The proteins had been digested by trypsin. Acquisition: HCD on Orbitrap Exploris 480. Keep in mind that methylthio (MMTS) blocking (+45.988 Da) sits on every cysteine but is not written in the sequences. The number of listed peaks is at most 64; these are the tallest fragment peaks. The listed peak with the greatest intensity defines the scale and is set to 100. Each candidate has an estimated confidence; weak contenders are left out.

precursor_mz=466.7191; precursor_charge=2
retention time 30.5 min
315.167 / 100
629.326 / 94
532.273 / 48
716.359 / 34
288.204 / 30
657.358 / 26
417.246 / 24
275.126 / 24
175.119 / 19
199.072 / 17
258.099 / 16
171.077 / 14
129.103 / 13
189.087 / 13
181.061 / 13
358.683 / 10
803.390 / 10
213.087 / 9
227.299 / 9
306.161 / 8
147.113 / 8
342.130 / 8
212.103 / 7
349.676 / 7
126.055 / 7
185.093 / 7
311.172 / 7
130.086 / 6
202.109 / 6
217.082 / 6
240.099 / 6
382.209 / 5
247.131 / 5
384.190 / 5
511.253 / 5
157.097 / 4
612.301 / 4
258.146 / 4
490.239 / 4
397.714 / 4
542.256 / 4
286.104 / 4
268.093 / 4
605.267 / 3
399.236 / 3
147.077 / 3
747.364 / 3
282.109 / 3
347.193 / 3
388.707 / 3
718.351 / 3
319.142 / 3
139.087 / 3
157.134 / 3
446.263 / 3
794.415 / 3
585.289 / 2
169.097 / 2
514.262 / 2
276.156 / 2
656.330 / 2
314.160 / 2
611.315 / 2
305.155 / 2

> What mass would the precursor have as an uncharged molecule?
The calculation (m/z − 1.00728) × 2 returns 931.424 Da.

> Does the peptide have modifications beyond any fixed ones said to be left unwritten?
No reportable modification.

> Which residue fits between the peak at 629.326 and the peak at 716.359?
The gap is 87.033, which matches serine (S), residue mass 87.032.

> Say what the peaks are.
mz,ion
157.097,internal SP-28
175.119,y1
185.093,internal SP
189.087,a2
199.072,b2-18
213.087,internal PD
217.082,b2
286.104,b3-18
288.204,y2
306.161,y5-18^2
315.167,y5^2
342.130,internal PDE
349.676,y6-18^2
358.683,y6^2
399.236,y3-18
417.246,y3
514.262,y4-18
532.273,y4
611.315,y5-18
612.301,y5-17
629.326,y5
716.359,y6
803.390,y7

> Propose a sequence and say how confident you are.
ESSPDEIR
Probability correct: 99%

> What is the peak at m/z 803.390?
m/z 803.390 represents y7, namely the last 7 residues (SSPDEIR), charge 1+.